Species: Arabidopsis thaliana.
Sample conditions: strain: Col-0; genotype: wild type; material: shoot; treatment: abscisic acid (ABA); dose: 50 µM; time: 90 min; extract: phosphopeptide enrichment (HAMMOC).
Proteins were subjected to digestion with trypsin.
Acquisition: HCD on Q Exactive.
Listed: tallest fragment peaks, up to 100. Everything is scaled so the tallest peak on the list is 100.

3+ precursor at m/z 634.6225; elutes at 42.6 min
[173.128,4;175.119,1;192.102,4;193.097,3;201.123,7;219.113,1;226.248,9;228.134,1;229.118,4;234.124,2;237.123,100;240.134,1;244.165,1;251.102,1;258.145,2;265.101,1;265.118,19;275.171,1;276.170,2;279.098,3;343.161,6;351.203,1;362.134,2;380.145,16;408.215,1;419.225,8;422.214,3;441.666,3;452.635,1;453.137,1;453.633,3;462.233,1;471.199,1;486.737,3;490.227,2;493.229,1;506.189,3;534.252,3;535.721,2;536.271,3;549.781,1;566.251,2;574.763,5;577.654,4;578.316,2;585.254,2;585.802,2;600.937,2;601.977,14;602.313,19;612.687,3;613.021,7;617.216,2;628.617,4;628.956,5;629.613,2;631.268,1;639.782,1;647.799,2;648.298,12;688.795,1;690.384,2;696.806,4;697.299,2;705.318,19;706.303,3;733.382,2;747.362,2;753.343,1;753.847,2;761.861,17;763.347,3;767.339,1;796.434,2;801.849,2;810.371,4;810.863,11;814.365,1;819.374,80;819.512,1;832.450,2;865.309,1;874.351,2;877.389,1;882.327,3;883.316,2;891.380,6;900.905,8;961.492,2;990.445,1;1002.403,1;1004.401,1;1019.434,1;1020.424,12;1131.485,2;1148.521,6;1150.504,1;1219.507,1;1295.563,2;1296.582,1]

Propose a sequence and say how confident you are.
TYDLNFKEENNN[+0.9840]GSQK (high)

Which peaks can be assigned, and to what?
[(275.171, "y2"), (419.225, "y4"), (534.252, "y5"), (648.298, "y6"), (891.380, "y8"), (1020.424, "y9"), (1148.521, "y10"), (574.763, "y10^2"), (705.318, "y12^2"), (761.861, "y13^2"), (819.374, "y14^2"), (900.905, "y15^2"), (600.937, "y15^3"), (265.118, "b2"), (380.145, "b3"), (493.229, "b4"), (258.145, "y2-NH3"), (631.268, "y6-NH3"), (874.351, "y8-NH3"), (1002.403, "y9-H2O"), (1131.485, "y10-NH3"), (566.251, "y10-NH3^2"), (639.782, "y11-NH3^2"), (696.806, "y12-NH3^2"), (753.343, "y13-NH3^2"), (810.371, "y14-H2O^2"), (810.863, "y14-NH3^2"), (362.134, "b3-H2O"), (237.123, "a2"), (628.617, "parent-H2O^3"), (201.123, "int DL-CO"), (228.134, "int LN"), (229.118, "int DL"), (251.102, "int YD-CO"), (276.170, "int FK"), (279.098, "int YD"), (343.161, "int DLN"), (490.227, "int DLNF"), (628.956, "parent-H2O^3 iso1"), (753.847, "y13-NH3^2 iso1")]